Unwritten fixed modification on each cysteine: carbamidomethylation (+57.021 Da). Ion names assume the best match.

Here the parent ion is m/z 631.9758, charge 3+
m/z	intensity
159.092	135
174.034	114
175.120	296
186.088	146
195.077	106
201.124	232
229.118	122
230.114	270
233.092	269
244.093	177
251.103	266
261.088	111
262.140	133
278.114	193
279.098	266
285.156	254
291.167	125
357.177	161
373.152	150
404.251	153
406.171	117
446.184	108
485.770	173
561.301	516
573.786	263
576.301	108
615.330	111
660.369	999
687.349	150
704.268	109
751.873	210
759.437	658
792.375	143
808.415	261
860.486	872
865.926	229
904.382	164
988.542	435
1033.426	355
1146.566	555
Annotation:
y10	1146.57
a2	251.10
b2	279.10
y10 2+	573.79
y14 2+	808.42
y15 2+	865.93
y13 2+	751.87
internal IEN	357.18
y12 2+	687.35
y7	792.38
y2	262.14
b2-H2O	261.09
y5	576.30
Proposed sequence: YDIENLPEKTDADKDK - confident
PTMs: none
Formula: C81H128N20O32
Calculated mass: 1892.9004 Da
Mass error: +2.8 ppm
Protein: TMEM205-like domain-containing protein (CHLRE_11g477500v5, A0A2K3D8G1)
Measured neutral mass: 1892.906 Da

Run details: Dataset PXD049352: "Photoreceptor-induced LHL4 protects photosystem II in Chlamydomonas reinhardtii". The specimen is from Chlamydomonas reinhardtii. The study examines how the LHC-like protein LHL4, induced by UV-B and blue light photoreceptor signalling in Chlamydomonas reinhardtii, protects photosystem II under light stress. Crosslinking mass spectrometry was applied to LHL4-containing blue native gel bands from thylakoids to map its interaction with monomeric photosystem II core complexes. The digest was prepared with trypsin. The measurements were made on Orbitrap Exploris 480.